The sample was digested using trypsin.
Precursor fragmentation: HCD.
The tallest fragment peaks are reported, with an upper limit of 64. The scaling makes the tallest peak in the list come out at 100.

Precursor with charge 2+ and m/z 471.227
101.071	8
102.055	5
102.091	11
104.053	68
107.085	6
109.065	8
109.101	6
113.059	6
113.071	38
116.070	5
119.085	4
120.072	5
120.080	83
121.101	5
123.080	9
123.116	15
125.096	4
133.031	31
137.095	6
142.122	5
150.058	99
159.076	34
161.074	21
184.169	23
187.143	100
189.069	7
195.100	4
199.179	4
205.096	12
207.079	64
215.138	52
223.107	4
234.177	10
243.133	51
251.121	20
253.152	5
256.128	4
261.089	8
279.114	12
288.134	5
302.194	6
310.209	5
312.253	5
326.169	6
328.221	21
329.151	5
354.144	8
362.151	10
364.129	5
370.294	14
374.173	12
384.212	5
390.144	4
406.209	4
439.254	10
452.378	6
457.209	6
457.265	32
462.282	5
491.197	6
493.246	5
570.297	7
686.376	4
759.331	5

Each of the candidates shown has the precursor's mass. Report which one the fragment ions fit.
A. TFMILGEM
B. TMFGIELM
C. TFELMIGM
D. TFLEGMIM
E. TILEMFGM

It is E, TILEMFGM.

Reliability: 99%
Peak annotations:
- imm(E), 102.06
- imm(M), 104.05
- imm(F), 120.08
- y(1), 150.06
- a(2), 187.14
- y(2)-H2O, 189.07
- internal-FG, 205.10
- y(2), 207.08
- b(2), 215.14
- internal-LE, 243.13
- internal-MF-CO, 251.12
- internal-EM, 261.09
- internal-MF, 279.11
- b(3)-H2O, 310.21
- b(3), 328.22
- y(3), 354.14
- internal-LEM, 374.17
- b(4)-H2O, 439.25
- b(4), 457.27
- b(5)-H2O, 570.30